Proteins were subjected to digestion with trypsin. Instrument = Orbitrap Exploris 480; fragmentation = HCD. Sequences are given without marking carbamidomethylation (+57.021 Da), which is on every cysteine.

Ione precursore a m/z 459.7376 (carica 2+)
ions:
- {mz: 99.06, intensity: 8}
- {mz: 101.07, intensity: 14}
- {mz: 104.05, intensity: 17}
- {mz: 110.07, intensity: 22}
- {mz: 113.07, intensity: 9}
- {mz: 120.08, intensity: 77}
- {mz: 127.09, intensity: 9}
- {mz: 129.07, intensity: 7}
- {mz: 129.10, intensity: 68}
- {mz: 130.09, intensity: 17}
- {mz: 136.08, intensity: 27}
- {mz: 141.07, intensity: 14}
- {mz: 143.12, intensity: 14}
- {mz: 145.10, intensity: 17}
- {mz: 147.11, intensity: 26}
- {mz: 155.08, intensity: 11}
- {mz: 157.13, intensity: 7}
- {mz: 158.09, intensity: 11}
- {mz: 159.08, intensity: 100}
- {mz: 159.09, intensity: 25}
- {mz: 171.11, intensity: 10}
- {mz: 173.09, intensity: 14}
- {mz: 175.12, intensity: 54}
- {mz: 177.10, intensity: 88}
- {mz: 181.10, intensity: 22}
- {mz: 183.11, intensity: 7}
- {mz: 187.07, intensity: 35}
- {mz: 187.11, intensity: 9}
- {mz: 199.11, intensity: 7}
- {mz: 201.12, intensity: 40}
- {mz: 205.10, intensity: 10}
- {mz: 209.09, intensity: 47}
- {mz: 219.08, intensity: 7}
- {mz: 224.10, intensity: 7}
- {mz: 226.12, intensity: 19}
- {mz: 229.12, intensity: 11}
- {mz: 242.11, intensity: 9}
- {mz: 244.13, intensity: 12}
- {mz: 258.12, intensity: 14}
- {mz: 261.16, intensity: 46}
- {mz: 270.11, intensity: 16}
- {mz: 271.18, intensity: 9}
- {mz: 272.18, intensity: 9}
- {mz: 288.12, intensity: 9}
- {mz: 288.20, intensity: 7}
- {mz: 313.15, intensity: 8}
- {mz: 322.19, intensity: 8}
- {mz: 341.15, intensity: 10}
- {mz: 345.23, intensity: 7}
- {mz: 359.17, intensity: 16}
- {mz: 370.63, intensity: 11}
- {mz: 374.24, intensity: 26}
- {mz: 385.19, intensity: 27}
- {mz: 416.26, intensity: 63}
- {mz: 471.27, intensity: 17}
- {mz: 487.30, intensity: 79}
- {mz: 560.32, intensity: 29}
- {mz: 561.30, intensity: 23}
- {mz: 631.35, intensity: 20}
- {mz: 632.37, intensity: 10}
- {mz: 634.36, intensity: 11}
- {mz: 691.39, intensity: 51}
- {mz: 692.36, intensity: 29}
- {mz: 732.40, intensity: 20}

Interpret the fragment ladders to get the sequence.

Taking the precursor at m/z 459.7376 with its charge of 2+, we get a neutral mass of 917.461 Da.

The y ions, taken from the C-terminus, build up from water plus a proton (19.018):
y1 147.11: +128.09 = K
y2 261.16: +114.05 = N
y3 374.24: +113.08 = L/I
y4 560.32: +186.08 = W
y5 631.35: +71.03 = A
y6 732.40: +101.05 = T
Last y ion to whole peptide (MH+): 186.07 = possibly W, or A + D, or E + G

Beginning at a proton (1.007), read the b ions from the N-terminus:
b? 187.07: +186.06 = possibly W, or A + D, or E + G
b? 288.12: +101.05 = T

Combined: <gap 186.06>TAWLNK. These steps give only the mass of each gap. Mass does not tell L from I, so L stands for either.

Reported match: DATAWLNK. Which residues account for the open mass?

The gap of 186.06 is DA, calculated 186.064.
Its calculated mass is 917.461 Da, and the precursor gives 917.461.

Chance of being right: 99%
Interpreted peaks:
| m/z | ion |
|---|---|
| 129.10 | y1-H2O |
| 130.09 | y1-NH3 |
| 147.11 | y1 |
| 159.08 | a2 |
| 159.09 | immonium W |
| 187.07 | b2 |
| 244.13 | y2-NH3 |
| 261.16 | y2 |
| 270.11 | b3-H2O |
| 288.12 | b3 |
| 341.15 | b4-H2O |
| 359.17 | int. TAW |
| 374.24 | y3 |
| 560.32 | y4 |
| 631.35 | y5 |
| 732.40 | y6 |